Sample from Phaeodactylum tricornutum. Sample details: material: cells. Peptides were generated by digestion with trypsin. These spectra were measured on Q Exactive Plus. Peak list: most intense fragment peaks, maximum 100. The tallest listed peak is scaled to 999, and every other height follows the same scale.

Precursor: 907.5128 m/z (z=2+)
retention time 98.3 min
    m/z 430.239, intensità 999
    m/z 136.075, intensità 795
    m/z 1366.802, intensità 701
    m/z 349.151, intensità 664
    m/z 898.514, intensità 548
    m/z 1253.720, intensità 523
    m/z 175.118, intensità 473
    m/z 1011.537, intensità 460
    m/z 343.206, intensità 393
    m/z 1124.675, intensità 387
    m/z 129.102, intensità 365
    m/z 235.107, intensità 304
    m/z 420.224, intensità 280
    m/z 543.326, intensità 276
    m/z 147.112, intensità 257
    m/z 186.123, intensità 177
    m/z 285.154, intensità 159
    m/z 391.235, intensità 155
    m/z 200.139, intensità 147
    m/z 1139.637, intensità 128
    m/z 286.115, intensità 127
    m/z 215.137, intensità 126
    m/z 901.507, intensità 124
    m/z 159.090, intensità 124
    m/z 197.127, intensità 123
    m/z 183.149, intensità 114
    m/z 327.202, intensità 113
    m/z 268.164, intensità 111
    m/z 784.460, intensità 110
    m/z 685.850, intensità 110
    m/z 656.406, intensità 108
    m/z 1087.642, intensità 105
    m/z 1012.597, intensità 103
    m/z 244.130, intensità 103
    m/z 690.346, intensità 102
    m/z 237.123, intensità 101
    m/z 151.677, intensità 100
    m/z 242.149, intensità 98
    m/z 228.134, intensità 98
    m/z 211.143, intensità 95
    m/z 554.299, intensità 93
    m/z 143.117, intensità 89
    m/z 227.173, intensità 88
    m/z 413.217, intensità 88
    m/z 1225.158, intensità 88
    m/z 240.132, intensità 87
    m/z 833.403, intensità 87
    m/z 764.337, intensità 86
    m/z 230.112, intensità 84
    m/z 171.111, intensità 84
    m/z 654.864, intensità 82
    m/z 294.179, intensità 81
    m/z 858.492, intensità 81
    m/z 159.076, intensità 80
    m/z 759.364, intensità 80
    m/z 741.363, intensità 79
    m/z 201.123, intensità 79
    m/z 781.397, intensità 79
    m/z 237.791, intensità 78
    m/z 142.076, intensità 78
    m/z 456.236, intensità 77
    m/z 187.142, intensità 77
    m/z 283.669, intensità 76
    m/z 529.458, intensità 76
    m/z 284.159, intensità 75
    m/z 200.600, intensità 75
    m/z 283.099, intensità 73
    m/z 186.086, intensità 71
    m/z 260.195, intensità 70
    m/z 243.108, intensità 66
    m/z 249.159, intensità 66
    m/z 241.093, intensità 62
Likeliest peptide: YANVLELLNQLISPAR (99%)
PTMs: none
Elemental formula: C82H136N22O24
Intensity explained: 57%
Protein's organism: Phaeodactylum tricornutum
Measured neutral mass: 1813.011 Da
Residues the ladder does not order: Y1-A2, P14-A15
Identified fragments: imm. Y at 136.075, y1 at 175.118, internal AN at 186.086, internal LN-28 at 200.139, internal IS at 201.123, internal LL at 227.173, internal LN at 228.134, b2 at 235.107, internal QL at 242.149, internal NQ at 243.108, internal ANV at 285.154, internal NVL at 327.202, y3 at 343.206, b3 at 349.151, y4-17 at 413.217, y4 at 430.239, y5 at 543.326, y6 at 656.406, b6 at 690.346, y7 at 784.460, y8 at 898.514, y10 at 1124.675, y11 at 1253.720, y12 at 1366.802